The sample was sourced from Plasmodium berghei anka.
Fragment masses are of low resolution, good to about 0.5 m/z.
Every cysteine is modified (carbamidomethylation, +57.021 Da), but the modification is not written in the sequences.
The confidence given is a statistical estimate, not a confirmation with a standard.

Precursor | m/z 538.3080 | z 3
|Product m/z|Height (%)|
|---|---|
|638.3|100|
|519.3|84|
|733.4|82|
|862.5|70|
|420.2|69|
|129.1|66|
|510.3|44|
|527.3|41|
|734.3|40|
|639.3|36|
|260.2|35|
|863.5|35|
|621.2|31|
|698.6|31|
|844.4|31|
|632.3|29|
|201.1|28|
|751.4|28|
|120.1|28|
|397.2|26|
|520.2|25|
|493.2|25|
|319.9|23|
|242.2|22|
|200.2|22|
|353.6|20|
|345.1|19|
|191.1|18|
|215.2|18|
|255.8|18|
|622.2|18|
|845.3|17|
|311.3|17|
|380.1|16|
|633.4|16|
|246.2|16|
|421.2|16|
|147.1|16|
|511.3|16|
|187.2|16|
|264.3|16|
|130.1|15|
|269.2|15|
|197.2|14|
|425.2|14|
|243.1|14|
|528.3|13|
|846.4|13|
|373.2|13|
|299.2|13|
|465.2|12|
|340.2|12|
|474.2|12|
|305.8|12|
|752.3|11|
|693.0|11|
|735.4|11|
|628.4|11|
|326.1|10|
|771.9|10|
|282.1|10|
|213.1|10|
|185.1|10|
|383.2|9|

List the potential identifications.
1) KLGPNQIETLVCIK, 99%

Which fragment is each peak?
638.3: b6
519.3: y4
733.4: y6
862.5: y7
420.2: y3
129.1: y1-H2O
510.3: b5
734.3: y6 iso1
639.3: b6 iso1
260.2: y2
863.5: y7 iso1
632.3: y5
751.4: b7
520.2: y4 iso1
493.2: b5-NH3
319.9: b6++
242.2: b2
255.8: b5++
421.2: y3 iso1
147.1: y1
511.3: b5 iso1
299.2: b3
752.3: b7 iso1
282.1: b3-NH3

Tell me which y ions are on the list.
y1, y2, y3, y4, y5, y6 and y7.

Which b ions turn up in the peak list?
b2, b3, b5, b6 and b7.

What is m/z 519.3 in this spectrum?
m/z 519.3 is assigned as y4, that is, the last 4 residues (VCIK), charge 1+.